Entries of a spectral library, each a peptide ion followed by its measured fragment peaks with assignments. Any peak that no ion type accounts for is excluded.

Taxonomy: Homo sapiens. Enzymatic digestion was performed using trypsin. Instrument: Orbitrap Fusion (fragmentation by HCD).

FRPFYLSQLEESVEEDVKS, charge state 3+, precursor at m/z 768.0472
201.124(23%) "internal-LS" | 215.140(20%) "internal-LE-CO" | 216.099(24%) "internal-SQ" | 229.119(19%) "internal-VE" | 234.146(40%) "y2" | 243.136(22%) "internal-LE"
259.093(15%) "internal-EE" | 287.151(20%) "b2-NH3" | 304.178(22%) "b2" | 333.217(15%) "y3" | 412.728(22%) "b6^2" | 456.244(15%) "b7^2"
576.816(19%) "b9^2" | 706.326(45%) "y6" | 711.367(55%) "b5" | 805.400(29%) "y7" | 824.450(68%) "b6" | 892.429(48%) "y8"
911.484(35%) "b7" | 1011.541(22%) "a8" | 1021.476(56%) "y9" | 1039.541(100%) "b8" | 1150.517(54%) "y10" | 1152.625(31%) "b9"
1263.603(23%) "y11" | 1281.669(24%) "b10"
Assignment confidence: confident, 99%

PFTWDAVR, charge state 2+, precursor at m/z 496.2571
70.066(100%) "immonium P" | 72.082(5%) "immonium V" | 120.081(11%) "immonium F" | 158.094(1%) "y1-NH3" | 159.092(2%) "immonium W" | 175.120(12%) "y1"
217.134(61%) "a2" | 221.130(2%) "internal-FT-CO" | 245.130(23%) "b2" | 249.125(3%) "internal-FT" | 257.163(1%) "y2-NH3" | 260.142(2%) "internal-TW-CO"
274.188(1%) "y2" | 288.135(1%) "internal-TW" | 328.167(1%) "b3-H2O" | 345.226(20%) "y3" | 346.177(7%) "b3" | 403.161(2%) "internal-TWD"
438.724(4%) "y7-H2O^2" | 443.230(2%) "y4-NH3" | 460.253(13%) "y4" | 487.251(8%) "precursor-H2O^2" | 646.333(25%) "y5" | 729.369(2%) "y6-H2O"
730.360(1%) "y6-NH3" | 747.381(73%) "y6" | 876.440(7%) "y7-H2O" | 894.450(39%) "y7"
Assignment confidence: confident, 99%